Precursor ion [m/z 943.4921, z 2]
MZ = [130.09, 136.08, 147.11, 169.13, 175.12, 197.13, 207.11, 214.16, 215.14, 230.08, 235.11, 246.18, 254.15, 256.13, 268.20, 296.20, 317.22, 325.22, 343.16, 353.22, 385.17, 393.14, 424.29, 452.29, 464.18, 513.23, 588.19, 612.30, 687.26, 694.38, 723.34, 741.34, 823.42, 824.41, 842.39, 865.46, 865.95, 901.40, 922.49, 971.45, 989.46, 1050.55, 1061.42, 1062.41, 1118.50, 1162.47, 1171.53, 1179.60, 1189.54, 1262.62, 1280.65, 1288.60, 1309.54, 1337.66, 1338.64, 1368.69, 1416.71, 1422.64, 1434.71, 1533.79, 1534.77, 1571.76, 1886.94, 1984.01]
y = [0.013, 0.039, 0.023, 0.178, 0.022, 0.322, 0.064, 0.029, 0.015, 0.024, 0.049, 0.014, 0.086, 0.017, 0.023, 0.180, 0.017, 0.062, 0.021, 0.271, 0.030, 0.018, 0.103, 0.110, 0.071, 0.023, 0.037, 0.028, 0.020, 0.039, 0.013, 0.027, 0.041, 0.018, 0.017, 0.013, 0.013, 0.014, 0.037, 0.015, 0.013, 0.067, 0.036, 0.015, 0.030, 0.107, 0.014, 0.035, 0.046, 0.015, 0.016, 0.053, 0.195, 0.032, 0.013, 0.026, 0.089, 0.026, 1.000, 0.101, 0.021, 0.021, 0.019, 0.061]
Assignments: y(1)-NH3 = 130.09 | y(1) = 147.11 | int. VP-CO = 169.13 | int. VP = 197.13 | y(2) = 246.18 | b(3) = 254.15 | int. PGT = 256.13 | int. VPV = 296.20 | y(3) = 317.22 | a(4) = 325.22 | b(4) = 353.22 | int. PGTE = 385.17 | a(5) = 424.29 | b(5) = 452.29 | int. PGTEGA = 513.23 | y(6) = 694.38 | y(7) = 823.42 | y(17)^2 = 865.46 | y(8) = 922.49 | y(10) = 1050.55 | y(11) = 1179.60 | y(12)-H2O = 1262.62 | y(12) = 1280.65 | y(13) = 1337.66 | y(14)-H2O = 1416.71 | y(14) = 1434.71 | y(15) = 1533.79
Leading candidate: GVPVVPGTEGAVETFEAVK (0.99)
Molecular formula: C85H136N20O28
Error: -7.2 ppm
Bonds covered: 14 of 18
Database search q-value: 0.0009
Protein match: Pyruvate carboxylase (SMACR_05967, A0A8S8ZUM7)
Residues: 150-168
Precursor neutral mass: 1884.970 Da

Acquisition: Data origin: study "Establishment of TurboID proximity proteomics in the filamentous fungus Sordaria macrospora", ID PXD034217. Organism(s): Sordaria macrospora. Sample details: material: mycelium; medium: Sordaria Westergaard's medium with 50 nM biotin and 40 mg/L arginine; time: 4 days growth; treatment: biotin boost 10 µM, 30 min; extract: biotin affinity purification (Strep-Tactin). Proteolytic enzyme: trypsin. The instrument used was Q Exactive HF. These are deconvoluted peaks, so an ion of higher charge, the precursor included, can appear at its 1+ m/z.